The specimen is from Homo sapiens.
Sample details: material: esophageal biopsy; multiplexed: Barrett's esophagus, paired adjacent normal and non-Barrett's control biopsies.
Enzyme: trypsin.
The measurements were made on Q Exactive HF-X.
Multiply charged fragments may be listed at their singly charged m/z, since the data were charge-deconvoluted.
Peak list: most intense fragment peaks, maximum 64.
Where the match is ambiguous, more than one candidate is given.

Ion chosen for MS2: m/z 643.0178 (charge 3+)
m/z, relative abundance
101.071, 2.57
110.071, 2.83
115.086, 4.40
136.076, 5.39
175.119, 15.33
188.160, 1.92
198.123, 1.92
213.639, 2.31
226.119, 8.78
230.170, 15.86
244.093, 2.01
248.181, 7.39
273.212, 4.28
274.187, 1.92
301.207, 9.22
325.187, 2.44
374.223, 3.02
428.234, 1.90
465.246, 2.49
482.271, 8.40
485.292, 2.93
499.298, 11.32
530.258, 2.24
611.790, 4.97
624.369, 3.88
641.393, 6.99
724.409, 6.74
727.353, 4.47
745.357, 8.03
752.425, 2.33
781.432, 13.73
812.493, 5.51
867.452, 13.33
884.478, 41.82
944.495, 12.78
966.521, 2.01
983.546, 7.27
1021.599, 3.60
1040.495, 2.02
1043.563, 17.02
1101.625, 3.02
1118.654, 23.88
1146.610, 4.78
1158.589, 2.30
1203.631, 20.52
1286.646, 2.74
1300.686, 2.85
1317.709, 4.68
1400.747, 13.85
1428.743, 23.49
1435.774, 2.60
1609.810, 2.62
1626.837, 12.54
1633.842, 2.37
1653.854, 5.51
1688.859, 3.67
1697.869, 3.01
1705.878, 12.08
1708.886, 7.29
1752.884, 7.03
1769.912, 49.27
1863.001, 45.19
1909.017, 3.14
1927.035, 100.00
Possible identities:
#1 (tmt)-APSRQDVYGPQPQVR	very high, 99%
Elemental formula: C81[13C]4H136N25[15N]O25 | Calculated monoisotopic mass: 1926.0274 Da | Explained intensity: 65% | Bond coverage: 12 of 14 | Protein: Catenin delta-1 (CTNND1, O60716) | Protein positions: 250-264 | Precursor neutral mass: 1926.032 Da
Ion assignments: {"101.071": "immonium Q", "136.076": "immonium Y", "175.119": "y1", "198.123": "internal PQ-CO", "226.119": "internal PQ", "230.170": "tag ion", "244.093": "internal QD", "273.212": "a1", "274.187": "y2", "301.207": "b1", "325.187": "internal PQV", "482.271": "y4-NH3", "485.292": "b3", "499.298": "y4", "624.369": "b4-NH3", "641.393": "b4", "724.409": "y6", "752.425": "b5-NH3", "781.432": "y7", "867.452": "b6-NH3", "884.478": "b6", "944.495": "y8", "966.521": "b7-NH3", "983.546": "b7", "1043.563": "y9", "1146.610": "b8", "1158.589": "y10", "1203.631": "b9", "1286.646": "y11", "1300.686": "b10", "1400.747": "a11", "1428.743": "b11", "1609.810": "y14-NH3", "1626.837": "y14", "1653.854": "b13", "1927.035": "p"}